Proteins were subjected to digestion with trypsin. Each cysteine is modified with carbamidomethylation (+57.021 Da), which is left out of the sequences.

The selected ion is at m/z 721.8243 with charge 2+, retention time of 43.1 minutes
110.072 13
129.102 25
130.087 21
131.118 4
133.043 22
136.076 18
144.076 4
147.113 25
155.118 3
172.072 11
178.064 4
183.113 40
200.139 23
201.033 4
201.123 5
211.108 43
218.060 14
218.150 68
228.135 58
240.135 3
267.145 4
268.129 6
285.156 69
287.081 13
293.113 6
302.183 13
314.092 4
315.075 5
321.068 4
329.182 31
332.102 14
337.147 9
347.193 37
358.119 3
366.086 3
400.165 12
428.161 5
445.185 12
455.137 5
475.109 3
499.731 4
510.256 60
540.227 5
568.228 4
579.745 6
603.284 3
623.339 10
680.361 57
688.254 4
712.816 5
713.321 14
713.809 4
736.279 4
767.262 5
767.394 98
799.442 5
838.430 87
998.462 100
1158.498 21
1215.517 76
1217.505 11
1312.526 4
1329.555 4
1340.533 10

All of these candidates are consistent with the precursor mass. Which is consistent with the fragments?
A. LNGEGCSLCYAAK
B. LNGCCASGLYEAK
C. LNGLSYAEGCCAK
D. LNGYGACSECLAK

Option B, LNGCCASGLYEAK.

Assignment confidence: 99%
Fragment assignments: y1 +K (147.113) | y2 +A (218.150) | y3 +E (347.193) | y4 +Y (510.256) | y5 +L (623.339) | y6 +G (680.361) | y7 +S (767.394) | y8 +A (838.430) | y9 +C (998.462) | y9++ (499.731) | y10 +C (1158.498) | y10++ (579.745) | y11 +G (1215.517) | y12 +N (1329.555) | b2 +LN (228.135) | b3 +G (285.156) | b4 +C (445.185) | y1-H2O (129.102) | y1-NH3 (130.087) | y2-NH3 (201.123) | y3-H2O (329.182) | y12-NH3 (1312.526) | b2-NH3 (211.108) | b3-H2O (267.145) | b3-NH3 (268.129) | b4-NH3 (428.161) | a2 (200.139) | precursor-H2O++ (712.816) | int(NG-CO) (144.076) | int(NG) (172.072) | int(GC) (218.060) | int(YE) (293.113) | int(CC) (321.068) | int(NGC) (332.102) | C(cam) immonium (133.043) | Y immonium (136.076)